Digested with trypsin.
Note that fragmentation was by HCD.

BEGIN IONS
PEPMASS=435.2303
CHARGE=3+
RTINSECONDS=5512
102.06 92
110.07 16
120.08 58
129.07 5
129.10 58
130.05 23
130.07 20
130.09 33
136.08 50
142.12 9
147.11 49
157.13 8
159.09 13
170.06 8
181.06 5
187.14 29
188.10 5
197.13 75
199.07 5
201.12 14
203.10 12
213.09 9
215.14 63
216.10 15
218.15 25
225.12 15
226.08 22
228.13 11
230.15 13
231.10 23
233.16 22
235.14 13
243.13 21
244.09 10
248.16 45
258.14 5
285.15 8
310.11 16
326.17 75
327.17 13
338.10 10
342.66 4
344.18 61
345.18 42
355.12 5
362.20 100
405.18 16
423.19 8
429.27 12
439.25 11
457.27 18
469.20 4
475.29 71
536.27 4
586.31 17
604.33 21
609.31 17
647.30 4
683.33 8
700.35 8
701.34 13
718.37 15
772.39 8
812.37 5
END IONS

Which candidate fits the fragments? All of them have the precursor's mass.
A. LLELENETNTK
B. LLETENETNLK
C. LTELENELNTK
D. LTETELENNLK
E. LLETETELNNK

C, peptide LTELENELNTK.

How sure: 99%
Peak identities:
mz,ion
362.20,y3
102.06,imm E
197.13,b2-H2O
326.17,b3-H2O
475.29,y4
215.14,b2
344.18,b3
129.10,y1-H2O
147.11,y1
248.16,y2
345.18,y3-NH3
130.09,y1-NH3
187.14,a2
231.10,internal-TE
226.08,internal-EN-H2O
604.33,y5
243.13,internal-EL
586.31,b5
216.10,internal-NT
718.37,y6
225.12,internal-EL-H2O
230.15,y2-H2O
701.34,y6-NH3
203.10,internal-TE-CO
439.25,b4-H2O
228.13,internal-LN
244.09,internal-EN
213.09,internal-TE-H2O
683.33,b6-NH3
700.35,b6
812.37,b7-NH3
188.10,internal-NT-CO
536.27,y9-H2O 2+